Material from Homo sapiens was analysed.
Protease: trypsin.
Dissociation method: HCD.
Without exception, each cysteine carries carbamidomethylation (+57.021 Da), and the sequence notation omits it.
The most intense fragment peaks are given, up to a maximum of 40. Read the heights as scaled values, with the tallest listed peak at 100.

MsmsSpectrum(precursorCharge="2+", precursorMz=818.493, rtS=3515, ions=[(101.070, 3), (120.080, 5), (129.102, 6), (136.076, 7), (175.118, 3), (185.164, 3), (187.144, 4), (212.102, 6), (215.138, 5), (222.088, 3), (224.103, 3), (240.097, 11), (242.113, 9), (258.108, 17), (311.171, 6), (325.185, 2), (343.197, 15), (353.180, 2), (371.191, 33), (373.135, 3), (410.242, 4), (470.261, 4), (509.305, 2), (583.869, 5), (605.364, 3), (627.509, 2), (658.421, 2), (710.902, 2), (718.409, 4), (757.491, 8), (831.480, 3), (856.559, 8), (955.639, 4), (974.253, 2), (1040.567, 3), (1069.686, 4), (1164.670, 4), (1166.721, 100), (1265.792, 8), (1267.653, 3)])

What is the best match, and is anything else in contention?
(+42.01)-ASGLVPNVVVLVATVR (firm, 99%)

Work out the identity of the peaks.
y1 (175.118); int. PN (212.102); b3-H2O (240.097); b3 (258.108); int. VPN (311.171); a4 (343.197); b4-H2O (353.180); b4 (371.191); int. VPNV (410.242); b5 (470.261); int. PNVVV (509.305); y11++ (583.869); y6 (658.421); y7 (757.491); y8 (856.559); y9 (955.639); y11 (1166.721); y12 (1265.792)

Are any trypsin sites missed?
Count: 0.

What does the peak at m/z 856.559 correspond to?
Peak at m/z 856.559, assigned y8: the last 8 residues (VVLVATVR), charge 1+.